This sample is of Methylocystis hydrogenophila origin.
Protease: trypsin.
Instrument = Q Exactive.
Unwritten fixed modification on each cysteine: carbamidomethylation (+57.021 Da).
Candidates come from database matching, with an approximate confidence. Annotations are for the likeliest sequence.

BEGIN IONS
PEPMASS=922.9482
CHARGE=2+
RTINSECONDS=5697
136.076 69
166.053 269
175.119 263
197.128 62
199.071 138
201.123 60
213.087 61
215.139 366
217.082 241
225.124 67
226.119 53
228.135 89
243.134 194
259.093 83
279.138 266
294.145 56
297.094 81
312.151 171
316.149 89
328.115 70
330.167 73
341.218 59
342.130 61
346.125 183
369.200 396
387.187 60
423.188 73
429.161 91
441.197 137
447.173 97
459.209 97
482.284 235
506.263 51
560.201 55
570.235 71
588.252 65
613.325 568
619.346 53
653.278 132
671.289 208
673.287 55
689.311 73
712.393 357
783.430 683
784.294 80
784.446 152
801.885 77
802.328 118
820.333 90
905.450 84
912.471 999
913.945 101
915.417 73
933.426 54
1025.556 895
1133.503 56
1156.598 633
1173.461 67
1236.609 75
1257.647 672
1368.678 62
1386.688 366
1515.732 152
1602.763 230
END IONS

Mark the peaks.
  175.119 y1 +R
  369.200 y3 +GH
  482.284 y4 +L
  613.325 y5 +M
  712.393 y6 +V
  783.430 y7 +A
  912.471 y8 +E
  1025.556 y9 +L
  1156.598 y10 +M
  1257.647 y11 +T
  1386.688 y12 +E
  1515.732 y13 +E
  1602.763 y14 +S
  801.885 y14^2
  243.134 b2 +EL
  330.167 b3 +S
  459.209 b4 +E
  588.252 b5 +E
  820.333 b7 +TM
  933.426 b8 +L
  1133.503 b10 +EA
  1368.678 y12-H2O
  225.124 b2-H2O
  441.197 b4-H2O
  671.289 b6-H2O
  802.328 b7-H2O
  915.417 b8-H2O
  215.139 a2
  913.945 precursor-H2O^2
  199.071 internal-SE-H2O
  201.123 internal-LS
  217.082 internal-SE
  259.093 internal-EE
  328.115 internal-SEE-H2O
  346.125 internal-SEE
  447.173 internal-SEET

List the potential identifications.
ELSEETMLEAVMLGHR
Assignment confidence: 99%

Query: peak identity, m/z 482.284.
m/z 482.284 is y4: the last 4 residues (LGHR), charge 1+.

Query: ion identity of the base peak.
m/z 912.471, ion y8, the last 8 residues (EAVMLGHR), charge 1+.